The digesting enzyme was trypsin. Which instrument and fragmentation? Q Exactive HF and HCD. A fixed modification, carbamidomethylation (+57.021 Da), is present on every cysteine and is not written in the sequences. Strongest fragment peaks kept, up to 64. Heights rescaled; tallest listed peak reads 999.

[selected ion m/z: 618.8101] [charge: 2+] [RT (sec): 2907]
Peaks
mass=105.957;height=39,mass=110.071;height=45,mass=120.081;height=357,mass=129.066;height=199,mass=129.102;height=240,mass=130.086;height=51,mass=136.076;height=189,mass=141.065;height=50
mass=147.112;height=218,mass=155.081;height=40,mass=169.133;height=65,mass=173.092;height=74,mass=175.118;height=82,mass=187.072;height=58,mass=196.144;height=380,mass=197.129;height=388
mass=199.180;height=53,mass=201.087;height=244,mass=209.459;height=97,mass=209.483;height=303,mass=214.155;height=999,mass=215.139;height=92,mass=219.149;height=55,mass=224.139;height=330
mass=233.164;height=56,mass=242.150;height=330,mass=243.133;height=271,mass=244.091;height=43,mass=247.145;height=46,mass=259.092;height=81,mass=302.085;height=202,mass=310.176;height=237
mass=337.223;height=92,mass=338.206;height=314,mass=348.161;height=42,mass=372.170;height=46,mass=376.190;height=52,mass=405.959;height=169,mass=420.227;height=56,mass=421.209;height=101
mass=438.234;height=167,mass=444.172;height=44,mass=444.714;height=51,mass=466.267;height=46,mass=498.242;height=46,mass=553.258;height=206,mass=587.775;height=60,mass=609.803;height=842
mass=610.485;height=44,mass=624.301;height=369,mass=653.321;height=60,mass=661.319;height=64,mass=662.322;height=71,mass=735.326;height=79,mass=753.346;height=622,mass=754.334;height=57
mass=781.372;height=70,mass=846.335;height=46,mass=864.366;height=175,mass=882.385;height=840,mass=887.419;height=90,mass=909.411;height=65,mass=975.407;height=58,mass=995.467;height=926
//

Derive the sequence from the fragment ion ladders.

Precursor: m/z 618.8101; charge: 2+; neutral mass: 1235.606 Da.

y series, read from the C-terminus, beginning at water plus a proton (19.018):
y1 147.112: +128.094 = K
y2 310.176: +163.064 = Y
y3 438.234: +128.058 = Q
y4 553.258: +115.024 = D
y5 624.301: +71.043 = A
y6 753.346: +129.045 = E
y7 882.385: +129.039 = E
y8 995.467: +113.082 = L/I
Delta (MH+ - last y): 241.15 = possibly L/I + Q (order not shown)

Partial sequence: {241.15}LEEADQYK. Each L may be isoleucine.

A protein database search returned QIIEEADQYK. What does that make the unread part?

- QI: calculated 241.143, observed 241.15
Whole peptide: calculated 1235.603 Da, measured 1235.606.

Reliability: 0.99
Peak identities:
y1-18 129.102
y1-17 130.086
immonium Y 136.076
y1 147.112
EA-28 internal 173.092
AD internal 187.072
EA internal 201.087
a2 214.155
IE-28 internal 215.139
b2-18 224.139
b2 242.150
IE internal 243.133
DQ internal 244.091
EE internal 259.092
y2 310.176
b3-18 337.223
b3-17 338.206
y3-18 420.227
y3-17 421.209
y3 438.234
EADQ internal 444.172
b4-18 466.267
y8^2 498.242
y4 553.258
precursor-18^2 609.803
y5 624.301
y6-18 735.326
y6 753.346
b7-18 781.372
y7-18 864.366
y7 882.385
y8 995.467